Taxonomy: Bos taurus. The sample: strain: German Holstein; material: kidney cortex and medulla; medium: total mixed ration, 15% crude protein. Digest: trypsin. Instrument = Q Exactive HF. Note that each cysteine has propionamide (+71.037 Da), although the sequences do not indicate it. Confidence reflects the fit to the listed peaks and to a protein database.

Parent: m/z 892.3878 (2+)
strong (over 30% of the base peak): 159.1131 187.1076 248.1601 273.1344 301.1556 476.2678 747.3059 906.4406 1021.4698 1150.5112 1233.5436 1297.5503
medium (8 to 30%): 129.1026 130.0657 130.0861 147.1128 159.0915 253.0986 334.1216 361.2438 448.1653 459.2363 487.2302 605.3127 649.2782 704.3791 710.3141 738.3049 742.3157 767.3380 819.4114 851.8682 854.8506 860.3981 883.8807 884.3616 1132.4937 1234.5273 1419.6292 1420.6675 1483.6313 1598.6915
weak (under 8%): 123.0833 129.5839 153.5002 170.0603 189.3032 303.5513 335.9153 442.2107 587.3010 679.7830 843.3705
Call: SVNWM(ox)EDSDVEDLTK - firm, 99%
Formula: C74H114N18O31S; Monoisotopic mass: 1782.7618 Da; Error: -0.4 ppm; Bond coverage: 13 of 14; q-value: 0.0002; Protein's organism: Bos taurus; Residues the ladder does not order: S1-V2
Ions assigned:
y1-H2O: 129.1026
y1-NH3: 130.0861
y1: 147.1128
imm W: 159.0915
a2: 159.1131
b2: 187.1076
y2: 248.1601
b3: 301.1556
internal-WM(ox): 334.1216
y3: 361.2438
internal-NWM(ox): 448.1653
a4: 459.2363
y4: 476.2678
b4: 487.2302
y5-H2O: 587.3010
y5: 605.3127
y11(2+): 649.2782
y6: 704.3791
y12-CH4SO(2+): 710.3141
y12(2+): 742.3157
y7: 819.4114
p-NH3(2+): 883.8807
y8: 906.4406
y9: 1021.4698
y10-H2O: 1132.4937
y10: 1150.5112
y11-CH4SO: 1233.5436
y11: 1297.5503
y12-CH4SO: 1419.6292
y12: 1483.6313